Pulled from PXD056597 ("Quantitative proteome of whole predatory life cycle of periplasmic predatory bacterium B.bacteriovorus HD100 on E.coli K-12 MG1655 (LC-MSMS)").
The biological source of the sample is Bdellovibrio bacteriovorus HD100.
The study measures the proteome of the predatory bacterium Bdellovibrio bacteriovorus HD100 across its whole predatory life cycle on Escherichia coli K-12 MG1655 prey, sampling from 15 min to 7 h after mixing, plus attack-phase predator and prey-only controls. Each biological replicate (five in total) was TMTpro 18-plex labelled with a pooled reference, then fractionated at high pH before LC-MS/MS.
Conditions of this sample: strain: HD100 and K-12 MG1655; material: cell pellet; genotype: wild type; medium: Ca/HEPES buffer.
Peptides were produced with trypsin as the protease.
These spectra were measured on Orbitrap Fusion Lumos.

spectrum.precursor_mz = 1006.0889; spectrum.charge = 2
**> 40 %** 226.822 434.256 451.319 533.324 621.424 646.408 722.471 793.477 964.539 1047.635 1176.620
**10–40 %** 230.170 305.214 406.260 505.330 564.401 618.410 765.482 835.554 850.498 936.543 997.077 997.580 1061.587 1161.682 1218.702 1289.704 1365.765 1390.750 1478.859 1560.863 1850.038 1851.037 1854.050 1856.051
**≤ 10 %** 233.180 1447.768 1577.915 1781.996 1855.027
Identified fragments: 451.319 y1 +K(tmtpro); 564.401 y2 +I; 621.424 y3 +G; 722.471 y4 +T; 835.554 y5 +I; 1047.635 y7 +PD; 1161.682 y8 +N; 1218.702 y9 +G; 1365.765 y10 +F; 1478.859 y11 +L; 1577.915 y12 +V; 434.256 b1 +(tmtpro)-E; 533.324 b2 +V; 646.408 b3 +L; 793.477 b4 +F; 850.498 b5 +G; 964.539 b6 +N; 1061.587 b7 +P; 1176.620 b8 +D; 1289.704 b9 +I; 1390.750 b10 +T; 1447.768 b11 +G; 1560.863 b12 +I; 406.260 a1; 505.330 a2; 618.410 a3; 765.482 a4; 936.543 a6; 997.077 parent-18(2+); 997.580 parent-17(2+); 305.214 intact tag
Suggested sequence: (tmtpro)-EVLFGNPDITGIK(tmtpro) (near certain)
Elemental formula: C80[13C]14H153N17[15N]4O26
Precursor error: -0.7 ppm
Bond coverage: 12 of 12
Precursor neutral mass: 2010.163 Da
Stretches of unproven order: none